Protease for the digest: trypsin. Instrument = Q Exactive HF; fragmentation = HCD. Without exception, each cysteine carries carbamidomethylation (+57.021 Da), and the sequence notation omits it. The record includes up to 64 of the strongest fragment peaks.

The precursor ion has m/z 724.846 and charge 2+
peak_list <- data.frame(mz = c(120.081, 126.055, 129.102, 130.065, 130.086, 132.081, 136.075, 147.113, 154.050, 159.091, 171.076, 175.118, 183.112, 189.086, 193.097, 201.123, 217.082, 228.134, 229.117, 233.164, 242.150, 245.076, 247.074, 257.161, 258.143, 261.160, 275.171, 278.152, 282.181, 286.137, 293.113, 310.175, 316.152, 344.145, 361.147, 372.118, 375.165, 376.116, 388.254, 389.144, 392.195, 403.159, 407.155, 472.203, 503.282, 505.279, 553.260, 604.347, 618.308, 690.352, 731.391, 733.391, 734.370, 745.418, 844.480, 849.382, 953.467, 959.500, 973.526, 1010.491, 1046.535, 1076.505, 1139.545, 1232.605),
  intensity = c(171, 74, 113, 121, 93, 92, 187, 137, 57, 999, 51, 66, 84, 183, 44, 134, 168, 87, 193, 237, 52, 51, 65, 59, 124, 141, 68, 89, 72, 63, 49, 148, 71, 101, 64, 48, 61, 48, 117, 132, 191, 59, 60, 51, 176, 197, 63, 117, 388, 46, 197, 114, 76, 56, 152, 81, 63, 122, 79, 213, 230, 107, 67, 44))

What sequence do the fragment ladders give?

The precursor appears at m/z 724.846 with charge 2+; its neutral mass is 1447.677 Da.

y ions, from the C-terminus, starting at water plus a proton (19.018):
y1 147.113: +128.095 = K
y2 275.171: +128.058 = Q
y3 388.254: +113.083 = L/I
y4 503.282: +115.028 = D
y5 618.308: +115.026 = possibly D
y6 731.391: +113.083 = L/I
y7 844.480: +113.089 = L/I
y8 959.500: +115.020 = D
y9 1046.535: +87.035 = S
y10 1232.605: +186.070 = W
Step from the last y ion to MH+: 216.08 = a gap that fits D + T, or E + S (order open)

b ions: N-terminus first, starting mass one proton (1.007):
b2 217.082: +216.075 = a gap that fits D + T, or E + S (order open)
b3 403.159: +186.077 = W

The steps fix [216.075 Da]WSDLL[115.026 Da]DLQK, where a mass stands for residues that they leave open. L = Leu or Ile.

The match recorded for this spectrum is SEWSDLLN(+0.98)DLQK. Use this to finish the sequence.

SE accounts for the 216.075 gap (calc. 216.075).
N(+0.98) accounts for the 115.026 gap (calc. 115.027).
Calculated mass 1447.683 Da; observed 1447.677 Da.

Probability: 99%
Fragment matches: y1-H2O (129.102), y1-NH3 (130.086), y1 (147.113), imm. W (159.091), a2 (189.086), int. DL-CO (201.123), b2 (217.082), int. DL (229.117), int. LQ (242.150), y2-H2O (257.161), y2-NH3 (258.143), y2 (275.171), int. SDL (316.152), int. LN(+0.98)D (344.145), a3 (375.165), y3 (388.254), int. WSD (389.144), b3 (403.159), int. N(+0.98)DLQ (472.203), y4 (503.282), y5 (618.308), y6 (731.391), y7 (844.480), y8 (959.500), y9 (1046.535), y10 (1232.605)